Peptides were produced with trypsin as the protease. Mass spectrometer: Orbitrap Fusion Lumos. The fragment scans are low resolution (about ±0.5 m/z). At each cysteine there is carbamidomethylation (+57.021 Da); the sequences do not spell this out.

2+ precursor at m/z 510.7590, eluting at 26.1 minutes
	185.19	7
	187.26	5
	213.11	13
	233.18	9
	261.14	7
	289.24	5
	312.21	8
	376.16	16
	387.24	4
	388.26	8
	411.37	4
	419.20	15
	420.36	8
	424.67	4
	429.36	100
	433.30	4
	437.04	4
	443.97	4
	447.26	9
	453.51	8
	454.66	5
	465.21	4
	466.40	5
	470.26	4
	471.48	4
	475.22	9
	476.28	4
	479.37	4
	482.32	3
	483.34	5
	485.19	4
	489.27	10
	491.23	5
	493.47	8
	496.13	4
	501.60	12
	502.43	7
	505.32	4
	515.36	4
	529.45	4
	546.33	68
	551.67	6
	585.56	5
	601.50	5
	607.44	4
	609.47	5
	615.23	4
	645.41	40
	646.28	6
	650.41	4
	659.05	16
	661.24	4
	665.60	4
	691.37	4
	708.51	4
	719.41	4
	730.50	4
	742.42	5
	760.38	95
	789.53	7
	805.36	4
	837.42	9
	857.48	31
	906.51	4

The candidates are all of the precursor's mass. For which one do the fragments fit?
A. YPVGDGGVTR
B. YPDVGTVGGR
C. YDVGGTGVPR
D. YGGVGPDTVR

B - YPDVGTVGGR.

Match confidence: 99%
Interpreted peaks:
mz,ion
233.18,a2
261.14,b2
289.24,y3
376.16,b3
388.26,y4
429.36,y9++
447.26,a4
475.22,b4
476.28,b4 isotope
489.27,y5
501.60,p-H2O++
546.33,y6
615.23,b6-H2O
645.41,y7
646.28,y7 isotope
742.42,y8-H2O
760.38,y8
789.53,b8
857.48,y9